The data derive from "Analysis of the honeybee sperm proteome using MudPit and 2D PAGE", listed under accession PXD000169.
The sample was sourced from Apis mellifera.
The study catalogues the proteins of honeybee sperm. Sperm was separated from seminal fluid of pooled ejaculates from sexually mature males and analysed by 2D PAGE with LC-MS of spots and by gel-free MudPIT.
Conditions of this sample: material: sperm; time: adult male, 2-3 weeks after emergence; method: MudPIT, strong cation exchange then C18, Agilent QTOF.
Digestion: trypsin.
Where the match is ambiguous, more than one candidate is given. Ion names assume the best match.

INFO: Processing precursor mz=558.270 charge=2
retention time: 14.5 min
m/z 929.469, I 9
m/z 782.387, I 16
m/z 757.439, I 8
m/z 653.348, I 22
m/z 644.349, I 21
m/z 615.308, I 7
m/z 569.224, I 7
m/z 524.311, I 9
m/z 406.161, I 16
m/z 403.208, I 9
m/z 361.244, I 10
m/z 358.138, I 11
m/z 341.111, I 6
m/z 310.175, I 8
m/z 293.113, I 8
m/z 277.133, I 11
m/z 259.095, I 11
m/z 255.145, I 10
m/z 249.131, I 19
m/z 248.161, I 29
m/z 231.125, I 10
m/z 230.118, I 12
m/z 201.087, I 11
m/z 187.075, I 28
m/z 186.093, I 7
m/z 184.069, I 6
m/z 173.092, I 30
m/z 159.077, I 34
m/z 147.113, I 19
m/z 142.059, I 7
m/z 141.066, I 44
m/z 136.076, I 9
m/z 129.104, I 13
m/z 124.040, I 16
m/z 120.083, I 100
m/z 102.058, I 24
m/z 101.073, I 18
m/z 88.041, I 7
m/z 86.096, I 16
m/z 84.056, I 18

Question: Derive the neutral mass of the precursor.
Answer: The value is 1114.525 Da, the product of (m/z − 1.00728) and 2.

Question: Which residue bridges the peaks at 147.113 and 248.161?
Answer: A gap of 101.048 fits threonine (T), residue mass 101.048.

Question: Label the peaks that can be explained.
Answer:
m/z 86.096: imm(L/I)
m/z 102.058: imm(E)
m/z 120.083: imm(F)
m/z 129.104: y(1)-H2O
m/z 136.076: imm(Y)
m/z 147.113: y(1)
m/z 159.077: a(2)
m/z 187.075: b(2)
m/z 248.161: y(2)
m/z 259.095: int EE
m/z 293.113: int EY
m/z 361.244: y(3)
m/z 406.161: int EFE
m/z 524.311: y(4)
m/z 569.224: int FEEY
m/z 653.348: y(5)
m/z 782.387: y(6)
m/z 929.469: y(7)

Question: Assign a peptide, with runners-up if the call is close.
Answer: GEFEEYITK
Probability: 0.90

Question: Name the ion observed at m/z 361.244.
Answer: Peak at m/z 361.244, assigned y(3): the last 3 residues (ITK), charge 1+.

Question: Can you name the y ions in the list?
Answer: y1, y2, y3, y4, y5, y6 and y7.